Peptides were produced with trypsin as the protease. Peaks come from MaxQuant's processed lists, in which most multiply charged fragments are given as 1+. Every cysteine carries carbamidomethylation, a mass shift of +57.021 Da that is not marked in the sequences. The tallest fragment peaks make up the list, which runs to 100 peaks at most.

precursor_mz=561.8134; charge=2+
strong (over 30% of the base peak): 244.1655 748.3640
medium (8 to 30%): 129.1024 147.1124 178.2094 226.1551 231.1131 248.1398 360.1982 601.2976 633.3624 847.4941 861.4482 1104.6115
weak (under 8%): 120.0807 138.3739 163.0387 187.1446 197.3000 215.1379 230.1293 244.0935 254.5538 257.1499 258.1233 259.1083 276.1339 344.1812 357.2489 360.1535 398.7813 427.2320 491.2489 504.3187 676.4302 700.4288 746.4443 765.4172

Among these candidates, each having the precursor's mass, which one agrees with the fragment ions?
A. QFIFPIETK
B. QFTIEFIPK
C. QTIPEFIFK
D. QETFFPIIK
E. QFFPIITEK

Option B.

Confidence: 0.99
Peaks accounted for: 120.0807 -> Imm-F; 129.1024 -> y(1)-H2O; 147.1124 -> y(1); 187.1446 -> int(TI-CO); 215.1379 -> int(TI); 226.1551 -> y(2)-H2O; 244.1655 -> y(2); 248.1398 -> a(2); 258.1233 -> b(2)-H2O; 259.1083 -> b(2)-NH3; 276.1339 -> b(2); 344.1812 -> int(TIE); 357.2489 -> y(3); 360.1535 -> b(3)-NH3; 491.2489 -> int(FTIE); 504.3187 -> y(4); 601.2976 -> b(5)-H2O; 633.3624 -> y(5); 746.4443 -> y(6); 748.3640 -> b(6)-H2O; 847.4941 -> y(7); 861.4482 -> b(7)-H2O